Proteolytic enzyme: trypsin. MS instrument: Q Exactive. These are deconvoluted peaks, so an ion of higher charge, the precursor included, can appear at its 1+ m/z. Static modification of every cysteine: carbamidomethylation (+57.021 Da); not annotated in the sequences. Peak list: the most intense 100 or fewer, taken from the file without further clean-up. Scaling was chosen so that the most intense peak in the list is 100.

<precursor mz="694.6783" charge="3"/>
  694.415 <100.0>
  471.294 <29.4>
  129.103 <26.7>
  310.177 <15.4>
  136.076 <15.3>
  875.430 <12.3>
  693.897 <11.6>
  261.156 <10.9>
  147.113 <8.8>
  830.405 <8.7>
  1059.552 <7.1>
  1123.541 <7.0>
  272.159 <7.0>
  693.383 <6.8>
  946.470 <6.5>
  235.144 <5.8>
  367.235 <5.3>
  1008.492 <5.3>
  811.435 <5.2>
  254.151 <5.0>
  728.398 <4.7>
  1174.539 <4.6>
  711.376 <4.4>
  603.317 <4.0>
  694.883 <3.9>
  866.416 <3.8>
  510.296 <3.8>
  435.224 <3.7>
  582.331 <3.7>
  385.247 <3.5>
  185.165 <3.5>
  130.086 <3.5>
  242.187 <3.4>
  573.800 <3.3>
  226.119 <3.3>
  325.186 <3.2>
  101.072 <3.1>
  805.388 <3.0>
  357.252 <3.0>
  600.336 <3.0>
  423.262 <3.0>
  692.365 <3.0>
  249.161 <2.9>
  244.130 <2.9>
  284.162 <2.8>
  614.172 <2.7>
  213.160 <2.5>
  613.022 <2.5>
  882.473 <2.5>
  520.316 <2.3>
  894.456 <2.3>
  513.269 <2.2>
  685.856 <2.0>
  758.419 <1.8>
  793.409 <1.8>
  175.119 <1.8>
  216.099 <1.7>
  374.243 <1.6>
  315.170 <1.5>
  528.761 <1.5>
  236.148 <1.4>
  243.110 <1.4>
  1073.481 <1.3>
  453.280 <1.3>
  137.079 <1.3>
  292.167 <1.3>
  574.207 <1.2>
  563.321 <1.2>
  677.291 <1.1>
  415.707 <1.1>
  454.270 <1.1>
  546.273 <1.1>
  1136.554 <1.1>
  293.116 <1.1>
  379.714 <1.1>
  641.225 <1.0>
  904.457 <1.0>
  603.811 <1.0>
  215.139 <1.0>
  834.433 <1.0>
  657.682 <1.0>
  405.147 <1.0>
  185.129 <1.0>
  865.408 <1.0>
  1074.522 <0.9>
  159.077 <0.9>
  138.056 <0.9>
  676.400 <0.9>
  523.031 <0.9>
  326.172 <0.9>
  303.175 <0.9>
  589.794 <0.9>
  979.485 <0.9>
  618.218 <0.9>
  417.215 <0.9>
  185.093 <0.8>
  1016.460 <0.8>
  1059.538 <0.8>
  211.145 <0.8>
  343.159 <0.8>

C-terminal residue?
Lysine [K].

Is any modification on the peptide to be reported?
Yes. Modification list: oxidation on M12.

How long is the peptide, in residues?
A total of 18 residues.

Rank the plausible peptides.
LKGTYETTNQAM[Oxidation]QEPLNK [99%]

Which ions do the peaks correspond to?
101.072	Q immonium
129.103	y(1)-H2O
130.086	y(1)-NH3
136.076	Y immonium
137.079	Y immonium 13C
147.113	y(1)
242.187	b(2)
244.130	y(2)-NH3
261.156	y(2)
325.186	internal-PLN
374.243	y(3)
405.147	internal-M[Oxidation]QE
453.280	y(4)-H2O
454.270	y(4)-NH3
471.294	y(4)
528.761	y(9)-H2O 2+
563.321	b(5)
582.331	y(5)-H2O
600.336	y(5)
692.365	b(6)
711.376	y(6)-NH3
728.398	y(6)
793.409	b(7)
811.435	y(7)-CH4SO
875.430	y(7)
882.473	y(8)-CH4SO
894.456	b(8)
946.470	y(8)
1008.492	b(9)
1074.522	y(9)
1136.554	b(10)

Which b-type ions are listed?
b2, b5, b6, b7, b8, b9 and b10.